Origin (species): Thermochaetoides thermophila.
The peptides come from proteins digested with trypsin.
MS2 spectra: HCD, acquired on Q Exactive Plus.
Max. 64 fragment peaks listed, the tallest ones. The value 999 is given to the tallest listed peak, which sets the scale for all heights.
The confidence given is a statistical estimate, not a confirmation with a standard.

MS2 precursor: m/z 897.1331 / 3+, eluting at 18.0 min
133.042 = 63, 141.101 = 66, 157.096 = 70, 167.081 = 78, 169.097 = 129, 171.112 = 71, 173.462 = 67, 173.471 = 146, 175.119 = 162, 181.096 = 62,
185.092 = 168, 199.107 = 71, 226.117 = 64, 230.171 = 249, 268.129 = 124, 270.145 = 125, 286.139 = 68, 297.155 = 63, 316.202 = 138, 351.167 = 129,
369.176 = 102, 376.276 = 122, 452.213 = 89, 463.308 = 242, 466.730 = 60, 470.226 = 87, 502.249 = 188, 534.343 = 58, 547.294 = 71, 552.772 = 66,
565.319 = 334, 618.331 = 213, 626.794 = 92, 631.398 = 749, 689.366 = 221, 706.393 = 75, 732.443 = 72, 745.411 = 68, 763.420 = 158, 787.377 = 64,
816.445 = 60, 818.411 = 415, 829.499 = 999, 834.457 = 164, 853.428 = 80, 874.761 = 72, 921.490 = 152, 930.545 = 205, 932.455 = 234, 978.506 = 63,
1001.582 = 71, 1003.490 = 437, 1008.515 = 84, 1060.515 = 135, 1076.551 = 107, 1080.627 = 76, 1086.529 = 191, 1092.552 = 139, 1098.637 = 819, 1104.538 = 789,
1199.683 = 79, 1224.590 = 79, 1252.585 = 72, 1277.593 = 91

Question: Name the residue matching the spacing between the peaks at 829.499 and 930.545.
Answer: The observed gap, 101.046, agrees with the residue mass of threonine (T), 101.048.

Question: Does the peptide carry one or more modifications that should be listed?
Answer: Yes, the peptide is modified: a TMT 6/10/11-plex tag on the N-terminus and a TMT 6/10/11-plex tag on K23.

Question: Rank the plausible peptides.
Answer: [TMT6plex]-ESTAAENATPSTTTPATPTPASK[TMT6plex]
Certainty: secure

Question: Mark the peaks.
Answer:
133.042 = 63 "n/a", 141.101 = 66 "int. PA-CO", 157.096 = 70 "int. PS-CO", 167.081 = 78 "int. PS-H2O", 169.097 = 129 "int. PA", 171.112 = 71 "int. TP-CO", 173.462 = 67 "n/a", 173.471 = 146 "n/a", 175.119 = 162 "n/a", 181.096 = 62 "int. TP-H2O",
185.092 = 168 "int. PS", 199.107 = 71 "int. TP", 226.117 = 64 "n/a", 230.171 = 249 "tag ion", 268.129 = 124 "int. TPS-H2O", 270.145 = 125 "int. ATP", 286.139 = 68 "int. TPS", 297.155 = 63 "n/a", 316.202 = 138 "y4²⁺", 351.167 = 129 "n/a",
369.176 = 102 "n/a", 376.276 = 122 "y1", 452.213 = 89 "n/a", 463.308 = 242 "y2", 466.730 = 60 "n/a", 470.226 = 87 "n/a", 502.249 = 188 "n/a", 534.343 = 58 "y3", 547.294 = 71 "b3", 552.772 = 66 "n/a",
565.319 = 334 "n/a", 618.331 = 213 "b4", 626.794 = 92 "n/a", 631.398 = 749 "y4", 689.366 = 221 "b5", 706.393 = 75 "n/a", 732.443 = 72 "y5", 745.411 = 68 "n/a", 763.420 = 158 "n/a", 787.377 = 64 "n/a",
816.445 = 60 "n/a", 818.411 = 415 "b6", 829.499 = 999 "y6", 834.457 = 164 "n/a", 853.428 = 80 "n/a", 874.761 = 72 "n/a", 921.490 = 152 "n/a", 930.545 = 205 "y7", 932.455 = 234 "b7", 978.506 = 63 "n/a",
1001.582 = 71 "y8", 1003.490 = 437 "b8", 1008.515 = 84 "n/a", 1060.515 = 135 "n/a", 1076.551 = 107 "n/a", 1080.627 = 76 "y9-H2O", 1086.529 = 191 "b9-H2O", 1092.552 = 139 "n/a", 1098.637 = 819 "y9", 1104.538 = 789 "b9",
1199.683 = 79 "y10", 1224.590 = 79 "n/a", 1252.585 = 72 "n/a", 1277.593 = 91 "n/a"

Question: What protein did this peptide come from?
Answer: RNA polymerase II degradation factor 1 (CTHT_0035110, G0S6P4, Chaetomium thermophilum), residues 206 to 228.

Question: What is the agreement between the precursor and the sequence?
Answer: Calculation gives m/z 897.1359, hence an error of -3.2 ppm.

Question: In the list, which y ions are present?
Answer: y1, y2, y3, y4, y5, y6, y7, y8, y9 and y10.